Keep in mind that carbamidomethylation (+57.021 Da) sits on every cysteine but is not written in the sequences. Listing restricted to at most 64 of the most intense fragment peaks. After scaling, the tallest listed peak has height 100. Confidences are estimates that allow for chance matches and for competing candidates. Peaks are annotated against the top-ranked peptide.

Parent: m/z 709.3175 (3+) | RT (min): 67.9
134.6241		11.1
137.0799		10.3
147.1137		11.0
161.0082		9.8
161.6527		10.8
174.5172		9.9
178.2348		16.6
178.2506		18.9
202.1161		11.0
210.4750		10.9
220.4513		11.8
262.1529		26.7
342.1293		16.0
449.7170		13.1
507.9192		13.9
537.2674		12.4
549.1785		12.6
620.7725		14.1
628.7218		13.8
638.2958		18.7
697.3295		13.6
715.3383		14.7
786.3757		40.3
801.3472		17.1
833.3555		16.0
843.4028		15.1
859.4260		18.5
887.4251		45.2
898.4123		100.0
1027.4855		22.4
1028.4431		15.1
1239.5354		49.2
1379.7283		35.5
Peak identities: 898.4123: y7; 1239.5354: y10; 887.4251: b9; 786.3757: b8; 262.1529: y2; 638.2958: y5; 859.4260: a9; 801.3472: y6; 342.1293: PDE internal; 715.3383: b7; 697.3295: b7-H2O; 449.7170: y7++
Likeliest peptide: RPTDSASATPDEPYAW[+3.9949]DSR (possible, 40%); or something else (possible, 60%)

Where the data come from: The specimen is from Caenorhabditis elegans. Sample conditions: material: whole body; genotype: wild type; treatment: Escherichia coli OP50 (control); time: 12 h post L4 (young adult); medium: peptone-free medium plates. Digestion of the proteins employed trypsin. Instrument: Orbitrap Fusion Lumos; fragmentation: HCD.